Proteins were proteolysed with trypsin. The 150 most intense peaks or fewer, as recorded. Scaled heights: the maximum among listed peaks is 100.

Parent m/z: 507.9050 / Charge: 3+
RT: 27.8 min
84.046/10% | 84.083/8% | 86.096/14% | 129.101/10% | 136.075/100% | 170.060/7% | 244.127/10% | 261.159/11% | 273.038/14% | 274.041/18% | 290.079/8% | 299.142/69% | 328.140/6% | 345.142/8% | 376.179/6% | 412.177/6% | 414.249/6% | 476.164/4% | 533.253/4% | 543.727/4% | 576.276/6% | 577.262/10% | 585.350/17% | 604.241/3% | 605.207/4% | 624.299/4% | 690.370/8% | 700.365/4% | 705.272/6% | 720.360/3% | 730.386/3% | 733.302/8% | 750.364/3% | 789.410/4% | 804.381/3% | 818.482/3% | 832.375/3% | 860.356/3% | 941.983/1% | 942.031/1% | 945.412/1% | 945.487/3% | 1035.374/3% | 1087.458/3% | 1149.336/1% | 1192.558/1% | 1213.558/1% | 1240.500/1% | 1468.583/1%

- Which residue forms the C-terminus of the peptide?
  Lysine (K).

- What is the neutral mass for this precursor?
  Taking the proton mass 1.00728 off the m/z and then multiplying by 3 gives 1520.693 Da.

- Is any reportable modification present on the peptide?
  Yes, namely carbamidomethylation on C4.

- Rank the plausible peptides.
  1. KWEC[Carbamidomethyl]EVISNDNK	confident

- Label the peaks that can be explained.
  - E-H2O immonium, 84.046
- K-NH3 immonium, 84.083
- L/I immonium, 86.096
- y1-H2O, 129.101
- y2-NH3, 244.127
- y2, 261.159
- y3, 376.179
- y5, 577.262
- b4, 604.241
- y6, 690.370
- b5, 733.302
- y7, 789.410
- a6, 804.381
- b6, 832.375
- b7, 945.487

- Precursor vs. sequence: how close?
  The theoretical m/z is 507.9049, which gives an error of +0.1 ppm.

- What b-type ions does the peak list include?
  b4, b5, b6 and b7.

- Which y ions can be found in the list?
  y2, y3, y5, y6 and y7.